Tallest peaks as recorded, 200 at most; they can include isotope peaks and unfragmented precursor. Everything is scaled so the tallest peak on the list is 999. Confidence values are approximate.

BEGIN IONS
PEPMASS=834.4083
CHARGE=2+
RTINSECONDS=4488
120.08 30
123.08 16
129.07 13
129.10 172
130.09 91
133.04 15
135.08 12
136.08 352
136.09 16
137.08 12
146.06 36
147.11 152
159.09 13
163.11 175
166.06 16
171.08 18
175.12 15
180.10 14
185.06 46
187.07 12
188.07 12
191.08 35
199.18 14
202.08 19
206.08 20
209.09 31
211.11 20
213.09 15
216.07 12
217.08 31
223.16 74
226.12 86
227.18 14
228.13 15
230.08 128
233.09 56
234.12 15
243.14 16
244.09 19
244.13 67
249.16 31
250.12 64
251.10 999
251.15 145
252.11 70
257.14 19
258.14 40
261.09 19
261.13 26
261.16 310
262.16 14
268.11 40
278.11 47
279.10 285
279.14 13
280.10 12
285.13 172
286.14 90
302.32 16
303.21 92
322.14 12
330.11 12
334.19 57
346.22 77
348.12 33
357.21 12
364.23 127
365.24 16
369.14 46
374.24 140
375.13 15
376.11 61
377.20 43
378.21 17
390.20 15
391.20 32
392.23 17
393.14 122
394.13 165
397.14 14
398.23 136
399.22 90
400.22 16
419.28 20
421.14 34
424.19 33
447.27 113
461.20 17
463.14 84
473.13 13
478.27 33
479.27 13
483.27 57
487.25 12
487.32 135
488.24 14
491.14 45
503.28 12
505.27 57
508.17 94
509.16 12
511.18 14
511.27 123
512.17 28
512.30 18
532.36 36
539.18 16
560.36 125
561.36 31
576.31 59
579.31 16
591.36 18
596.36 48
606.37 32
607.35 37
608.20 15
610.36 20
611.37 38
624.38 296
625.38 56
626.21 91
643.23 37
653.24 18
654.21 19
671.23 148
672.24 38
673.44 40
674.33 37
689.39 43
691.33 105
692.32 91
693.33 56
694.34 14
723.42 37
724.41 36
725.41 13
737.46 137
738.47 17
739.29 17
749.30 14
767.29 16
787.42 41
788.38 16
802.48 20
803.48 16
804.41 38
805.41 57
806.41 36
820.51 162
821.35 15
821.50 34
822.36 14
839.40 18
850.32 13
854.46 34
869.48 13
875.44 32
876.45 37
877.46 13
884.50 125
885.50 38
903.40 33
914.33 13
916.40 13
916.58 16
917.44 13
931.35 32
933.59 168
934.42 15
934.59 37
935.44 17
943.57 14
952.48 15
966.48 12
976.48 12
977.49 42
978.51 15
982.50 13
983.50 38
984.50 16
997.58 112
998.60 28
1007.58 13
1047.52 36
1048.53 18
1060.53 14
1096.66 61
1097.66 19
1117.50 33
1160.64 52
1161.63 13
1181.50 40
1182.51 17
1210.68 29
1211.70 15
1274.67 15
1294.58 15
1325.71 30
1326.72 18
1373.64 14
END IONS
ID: DYDNYIM(+15.99)IHLINK
Estimated confidence: 0.99
Modifications: oxidation on M7; Chemical formula: C75H114N18O23S; Error: -0.3 ppm; Backbone bonds with an ion: 11 of 12; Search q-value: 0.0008; Observed mass: 1666.802 Da; Termini: one end was not made by the enzyme; Stretches of unproven order: D1-Y2
Peak labels:
129.10 → y1-H2O
130.09 → y1-NH3
136.08 → immonium Y
137.08 → immonium Y iso1
147.11 → y1
199.18 → internal LI-CO
202.08 → internal DN-CO
227.18 → internal LI
228.13 → internal IN
230.08 → internal DN
243.14 → y2-H2O
244.13 → y2-NH3
250.12 → internal NY-CO
251.10 → a2
252.11 → a2 iso1
261.09 → b2-H2O
261.13 → internal IM(+15.99)
261.16 → y2
262.16 → y2 iso1
278.11 → internal NY
279.10 → b2
280.10 → b2 iso1
357.21 → y3-NH3
364.23 → internal IHL
365.24 → internal IHL iso1
374.24 → y3
376.11 → b3-H2O
391.20 → internal NYI
393.14 → internal YDN
394.13 → b3
424.19 → internal YIM(+15.99)
478.27 → internal HLIN
487.32 → y4
491.14 → b4-NH3
508.17 → b4
511.27 → internal IM(+15.99)IH
607.35 → y5-NH3
624.38 → y5
625.38 → y5 iso1
643.23 → a5
654.21 → b5-NH3
671.23 → b5
672.24 → b5 iso1
737.46 → y6
738.47 → y6 iso1
767.29 → b6-NH3
884.50 → y7
914.33 → b7-NH3
931.35 → b7
933.59 → y8-CH4SO
934.59 → y8-CH4SO iso1
997.58 → y8
1117.50 → b9-CH4SO
1160.64 → y9
1161.63 → y9 iso1
1181.50 → b9
1182.51 → b9 iso1
1294.58 → b10

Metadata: Material from Mus musculus was analysed. Cleavage enzyme: trypsin. Instrument = Q Exactive; fragmentation = HCD.